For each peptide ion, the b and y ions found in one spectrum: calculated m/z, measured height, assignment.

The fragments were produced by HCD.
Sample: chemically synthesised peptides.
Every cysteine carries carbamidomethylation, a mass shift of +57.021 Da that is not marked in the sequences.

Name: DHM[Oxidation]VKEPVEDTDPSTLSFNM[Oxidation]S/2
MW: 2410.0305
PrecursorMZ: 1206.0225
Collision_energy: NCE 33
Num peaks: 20
253.093 999 b2
367.128 819 y3
400.129 699 b3
499.197 470 b4
514.197 250 y4
601.229 260 y5
627.292 220 b5
706.804 280 b12++
714.313 160 y6
756.334 599 b6
798.846 60 b14++
815.360 60 y7
849.370 60 b15++
905.912 70 b16++
952.456 160 b8
999.445 440 y9
1081.498 100 b9
1196.525 90 b10
1297.573 60 b11
1412.600 230 b12

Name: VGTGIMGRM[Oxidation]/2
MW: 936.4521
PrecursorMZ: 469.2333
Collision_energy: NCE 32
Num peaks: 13
157.097 230 b2
166.053 350 y1
255.612 30 y4++
258.145 90 b3
312.154 50 y5++
379.176 350 y3
391.188 50 y7++
510.216 999 y4
616.312 450 b7
623.300 260 y5
680.322 490 y6
781.370 160 y7
838.391 460 y8

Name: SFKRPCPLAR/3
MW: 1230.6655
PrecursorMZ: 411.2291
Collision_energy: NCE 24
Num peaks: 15
175.119 30 y1
228.650 20 y4++
235.108 50 b2
246.156 20 y2
260.156 30 b4++
357.192 30 y6++
359.240 20 y3
388.697 20 b6++
435.242 140 y7++
456.293 100 y4
493.766 20 b8++
499.290 999 y8++
519.304 20 b4
572.824 120 y9++
713.376 50 y6

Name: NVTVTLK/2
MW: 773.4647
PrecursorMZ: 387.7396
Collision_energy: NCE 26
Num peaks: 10
147.113 130 y1
214.119 160 b2
260.197 140 y2
281.184 30 y5++
315.166 10 b3
330.718 10 y6++
361.245 280 y3
460.313 160 y4
561.361 999 y5
660.429 80 y6

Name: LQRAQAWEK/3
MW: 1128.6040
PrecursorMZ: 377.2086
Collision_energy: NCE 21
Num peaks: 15
147.113 50 y1
199.629 20 b3++
235.148 10 b4++
242.150 20 b2
276.155 20 y2
299.177 20 b5++
427.735 10 b7++
444.738 280 y7++
462.235 40 y3
469.288 10 b4
492.257 20 b8++
508.767 999 y8++
533.272 80 y4
597.347 20 b5
668.384 20 b6